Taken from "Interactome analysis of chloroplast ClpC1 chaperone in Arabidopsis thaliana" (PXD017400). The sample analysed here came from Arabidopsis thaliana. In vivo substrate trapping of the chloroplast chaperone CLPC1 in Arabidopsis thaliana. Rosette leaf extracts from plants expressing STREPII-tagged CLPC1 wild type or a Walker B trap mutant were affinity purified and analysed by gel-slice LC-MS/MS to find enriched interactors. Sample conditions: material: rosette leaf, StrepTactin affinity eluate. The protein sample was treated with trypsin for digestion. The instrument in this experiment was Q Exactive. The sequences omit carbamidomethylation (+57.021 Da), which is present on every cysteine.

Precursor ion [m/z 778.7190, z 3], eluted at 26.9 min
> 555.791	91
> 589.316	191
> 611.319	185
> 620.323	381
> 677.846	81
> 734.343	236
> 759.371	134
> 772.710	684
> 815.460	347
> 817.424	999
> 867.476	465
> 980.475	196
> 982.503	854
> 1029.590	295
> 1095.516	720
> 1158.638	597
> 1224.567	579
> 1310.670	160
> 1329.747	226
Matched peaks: 867.476 y7, 982.503 y8, 555.791 y9²⁺, 620.323 y10²⁺, 677.846 y11²⁺, 759.371 y12²⁺, 589.316 b5, 817.424 b7, 980.475 b8, 1095.516 b9, 1224.567 b10, 734.343 b12²⁺, 611.319 y10-H2O²⁺, 772.710 precursor-H2O³⁺
Sequences that fit: {"RIGFDLDYDEKDSSYNRIK": 0.90}
Formula: C102H156N28O35; Cleavages seen: 7 of 18; Precursor neutral mass: 2333.135 Da